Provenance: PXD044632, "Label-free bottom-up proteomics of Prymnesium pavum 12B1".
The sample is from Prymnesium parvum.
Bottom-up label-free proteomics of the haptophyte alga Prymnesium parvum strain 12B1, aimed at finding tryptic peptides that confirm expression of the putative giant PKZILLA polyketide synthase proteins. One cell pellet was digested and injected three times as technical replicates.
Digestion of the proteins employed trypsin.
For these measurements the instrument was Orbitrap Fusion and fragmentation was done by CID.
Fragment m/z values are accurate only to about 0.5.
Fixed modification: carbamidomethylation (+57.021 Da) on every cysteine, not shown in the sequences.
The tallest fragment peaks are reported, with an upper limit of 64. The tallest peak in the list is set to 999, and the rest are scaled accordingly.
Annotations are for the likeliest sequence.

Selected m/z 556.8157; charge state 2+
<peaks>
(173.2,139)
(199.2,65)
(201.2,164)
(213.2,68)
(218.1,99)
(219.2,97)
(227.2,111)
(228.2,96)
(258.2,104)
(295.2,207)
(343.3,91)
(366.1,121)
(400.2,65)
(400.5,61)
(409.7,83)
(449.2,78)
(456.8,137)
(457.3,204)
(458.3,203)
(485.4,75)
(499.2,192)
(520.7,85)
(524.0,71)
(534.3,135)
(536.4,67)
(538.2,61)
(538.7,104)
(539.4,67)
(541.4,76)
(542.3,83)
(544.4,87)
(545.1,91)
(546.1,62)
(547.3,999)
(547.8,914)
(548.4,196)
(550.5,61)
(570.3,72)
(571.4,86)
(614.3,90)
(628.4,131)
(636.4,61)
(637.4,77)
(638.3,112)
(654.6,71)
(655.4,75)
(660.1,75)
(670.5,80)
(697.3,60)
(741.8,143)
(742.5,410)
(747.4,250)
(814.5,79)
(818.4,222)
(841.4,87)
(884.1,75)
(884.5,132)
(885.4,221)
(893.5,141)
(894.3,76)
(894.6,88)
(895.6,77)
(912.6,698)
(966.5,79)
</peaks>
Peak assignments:
173.2,a2
201.2,b2
218.1,y2
258.2,b3
343.3,a4
456.8,y9++
485.4,b5
499.2,y5
547.8,prec-H2O++
614.3,b6
628.4,y6
742.5,y7
912.6,y9
966.5,b10
Putative peptide: SLGLNEPALAK
Probability: 0.99
Precursor mass error: -6.2 ppm; Intensity explained: 35%; Cleavages seen: 7 of 10; Protein match: Protein kinase domain-containing protein (AB1Y20_009974, A0AB34K338); Organism: Prymnesium parvum; Order taken from the database: S1-L2, P7-L9